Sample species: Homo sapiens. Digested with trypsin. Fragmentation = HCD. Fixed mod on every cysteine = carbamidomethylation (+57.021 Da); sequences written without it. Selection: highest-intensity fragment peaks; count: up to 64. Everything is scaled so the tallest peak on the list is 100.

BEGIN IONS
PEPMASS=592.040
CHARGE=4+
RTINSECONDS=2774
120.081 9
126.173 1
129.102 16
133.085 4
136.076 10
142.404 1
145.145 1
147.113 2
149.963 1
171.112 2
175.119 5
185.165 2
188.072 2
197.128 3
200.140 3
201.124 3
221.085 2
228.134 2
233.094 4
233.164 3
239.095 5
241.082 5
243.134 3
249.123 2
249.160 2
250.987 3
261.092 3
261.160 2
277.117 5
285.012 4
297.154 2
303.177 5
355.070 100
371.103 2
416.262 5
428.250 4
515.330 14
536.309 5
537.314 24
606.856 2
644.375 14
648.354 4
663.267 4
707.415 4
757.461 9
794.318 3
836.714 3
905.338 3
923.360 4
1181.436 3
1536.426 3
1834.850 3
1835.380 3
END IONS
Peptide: M[+15.9949]EKEEMEEELGEKIEVLQR
Estimated confidence: uncertain
Runners-up: MEKEEM[+15.9949]EEELGEKIEVLQR, outside chance
Source protein: Cingulin (CGN, Q9P2M7)
Protein positions: 594-612
Observed mass: 2364.131 Da
Peaks accounted for, taking the likeliest candidate:
m/z 175.119: y1
m/z 303.177: y2
m/z 416.262: y3
m/z 515.330: y4
m/z 644.375: y5
m/z 757.461: y6
m/z 536.309: y9(2+)
m/z 663.267: b5
m/z 794.318: b6
m/z 923.360: b7
m/z 1181.436: b9
m/z 905.338: b7-18
m/z 428.250: int LGEK